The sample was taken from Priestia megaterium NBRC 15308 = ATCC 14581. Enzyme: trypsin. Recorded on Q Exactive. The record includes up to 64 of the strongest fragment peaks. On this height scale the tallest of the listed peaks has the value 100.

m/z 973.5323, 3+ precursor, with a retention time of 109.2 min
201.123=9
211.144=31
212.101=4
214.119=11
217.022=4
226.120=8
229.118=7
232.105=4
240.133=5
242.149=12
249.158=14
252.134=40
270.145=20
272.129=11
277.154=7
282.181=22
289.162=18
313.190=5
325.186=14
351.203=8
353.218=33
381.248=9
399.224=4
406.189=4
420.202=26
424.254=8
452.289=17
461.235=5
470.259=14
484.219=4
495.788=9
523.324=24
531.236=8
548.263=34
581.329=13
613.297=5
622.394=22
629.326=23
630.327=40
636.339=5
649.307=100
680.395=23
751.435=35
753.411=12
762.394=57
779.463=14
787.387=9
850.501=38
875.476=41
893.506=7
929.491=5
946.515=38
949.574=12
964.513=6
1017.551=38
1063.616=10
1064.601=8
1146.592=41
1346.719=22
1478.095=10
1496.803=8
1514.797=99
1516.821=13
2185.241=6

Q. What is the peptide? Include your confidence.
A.
1) VAPIAAVEVVNPLMPATVEAALLTQMNR (0.99)

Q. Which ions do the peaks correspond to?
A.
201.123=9 int(TV)
211.144=31 int(PI)
212.101=4 int(NP)
214.119=11 int(VN)
217.022=4 unassigned
226.120=8 unassigned
229.118=7 int(VE)
232.105=4 unassigned
240.133=5 unassigned
242.149=12 int(AAV)
249.158=14 unassigned
252.134=40 int(PAT-H2O)
270.145=20 int(PAT)
272.129=11 unassigned
277.154=7 unassigned
282.181=22 int(API)
289.162=18 y2
313.190=5 int(VVN)
325.186=14 int(NPL)
351.203=8 unassigned
353.218=33 int(APIA)
381.248=9 b4
399.224=4 int(AVEV)
406.189=4 unassigned
420.202=26 y3
424.254=8 int(VNPL)
452.289=17 b5
461.235=5 unassigned
470.259=14 unassigned
484.219=4 unassigned
495.788=9 unassigned
523.324=24 b6
531.236=8 y4-NH3
548.263=34 y4
581.329=13 int(PIAAVE)
613.297=5 unassigned
622.394=22 b7
629.326=23 unassigned
630.327=40 unassigned
636.339=5 unassigned
649.307=100 y5
680.395=23 unassigned
751.435=35 b8
753.411=12 unassigned
762.394=57 y6
779.463=14 unassigned
787.387=9 unassigned
850.501=38 b9
875.476=41 y7
893.506=7 unassigned
929.491=5 y8-NH3
946.515=38 y8
949.574=12 b10
964.513=6 unassigned
1017.551=38 y9
1063.616=10 b11
1064.601=8 unassigned
1146.592=41 y10
1346.719=22 y12
1478.095=10 unassigned
1496.803=8 y14-H2O
1514.797=99 y14
1516.821=13 unassigned
2185.241=6 unassigned